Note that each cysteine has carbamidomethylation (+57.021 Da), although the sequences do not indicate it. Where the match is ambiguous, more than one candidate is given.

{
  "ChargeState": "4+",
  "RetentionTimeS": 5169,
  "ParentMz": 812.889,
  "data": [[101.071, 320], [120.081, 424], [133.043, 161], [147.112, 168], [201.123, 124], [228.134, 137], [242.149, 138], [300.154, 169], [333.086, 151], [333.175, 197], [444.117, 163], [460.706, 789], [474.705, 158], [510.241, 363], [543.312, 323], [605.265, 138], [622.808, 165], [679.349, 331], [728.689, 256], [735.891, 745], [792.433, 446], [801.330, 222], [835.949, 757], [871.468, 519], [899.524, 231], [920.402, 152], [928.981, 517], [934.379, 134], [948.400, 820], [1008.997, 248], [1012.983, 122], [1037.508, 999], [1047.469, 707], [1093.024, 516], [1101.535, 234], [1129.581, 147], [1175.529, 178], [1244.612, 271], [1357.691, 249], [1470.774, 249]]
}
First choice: LQFHDCFVQGCDASILLDDDSRLPLGEK, probability 99%
Chemical formula: C140H218N38O47S2 | Theoretical neutral mass: 3247.5278 Da | Protein match: Peroxidase (AXG93_2956s1350, A0A176WD29) | Species: Marchantia polymorpha | Precursor neutral mass: 3247.527 Da | Residues the ladder does not order: L1-Q2, F3-C6, S21-L23, P24-L25, G26-E27
Annotation: 101.071 Q immonium; 120.081 F immonium; 133.043 C(cam) immonium; 147.112 y1; 201.123 int SI; 228.134 int VQ; 242.149 b2; 300.154 int LGE; 333.086 int GCD; 333.175 y3; 474.705 b7²⁺; 543.312 y5; 622.808 y11²⁺; 679.349 y12²⁺; 735.891 y13²⁺; 792.433 y14²⁺; 801.330 b6; 835.949 y15²⁺; 871.468 y16²⁺; 899.524 y8; 920.402 a7; 928.981 y17²⁺; 948.400 b7; 1008.997 y18²⁺; 1037.508 y19²⁺; 1047.469 b8; 1093.024 y20-NH3²⁺; 1101.535 y20²⁺; 1129.581 y10; 1175.529 b9; 1244.612 y11; 1357.691 y12; 1470.774 y13

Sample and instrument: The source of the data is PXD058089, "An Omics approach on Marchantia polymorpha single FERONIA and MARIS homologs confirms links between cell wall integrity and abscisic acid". The sample originates from Marchantia polymorpha. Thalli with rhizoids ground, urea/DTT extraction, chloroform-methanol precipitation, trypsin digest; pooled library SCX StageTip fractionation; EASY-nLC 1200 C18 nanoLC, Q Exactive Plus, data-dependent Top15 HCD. Experimental condition: run type: fraction series; material: thallus with rhizoids; pooled conditions: Tak-1, Tak-2, Mpfer-1, Mpmri-1; extract: strong cation exchange fractionation; fraction: SCX fraction 8. Digestion of the proteins employed trypsin. Setup: Q Exactive Plus, HCD.